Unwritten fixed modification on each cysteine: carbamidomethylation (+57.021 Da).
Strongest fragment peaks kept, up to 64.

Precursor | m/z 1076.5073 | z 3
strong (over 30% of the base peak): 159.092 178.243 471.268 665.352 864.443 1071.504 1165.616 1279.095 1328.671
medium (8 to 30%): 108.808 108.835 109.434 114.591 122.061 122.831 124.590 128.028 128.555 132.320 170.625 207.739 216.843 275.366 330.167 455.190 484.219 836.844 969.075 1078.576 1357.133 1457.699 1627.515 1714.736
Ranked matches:
#1 TDLWGVGSGNVPSNNANSEYSTIAQGHPQAR | fairly confident
Modified residues: none
Matched intensity: 57%
Bonds covered: 8 of 30
Order taken from the database: T1-L3, W4-V11, P12-E19, T22-I23, A24-Q25, G26-H27, P28-R31
Annotation: 159.09 imm(W); 330.17 b3; 471.27 y4; 484.22 internal-PSNNA; 665.35 y6; 864.44 y8; 1071.50 y20++; 1078.58 y10; 1165.62 y11; 1328.67 y12

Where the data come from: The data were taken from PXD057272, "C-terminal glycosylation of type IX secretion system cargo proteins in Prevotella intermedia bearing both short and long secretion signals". In terms of species, the sample is from Prevotella intermedia ATCC 25611 = DSM 20706. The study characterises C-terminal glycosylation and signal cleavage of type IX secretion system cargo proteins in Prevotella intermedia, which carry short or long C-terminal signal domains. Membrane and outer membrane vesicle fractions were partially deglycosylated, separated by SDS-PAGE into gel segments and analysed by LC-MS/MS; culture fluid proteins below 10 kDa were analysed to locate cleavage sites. Sample conditions: strain: ATCC 25611; medium: brain-heart infusion and tryptic soy broth with hemin, vitamin K and cysteine; time: 24 h growth. Cleaved with trypsin. Analysis was carried out on Orbitrap Fusion Lumos.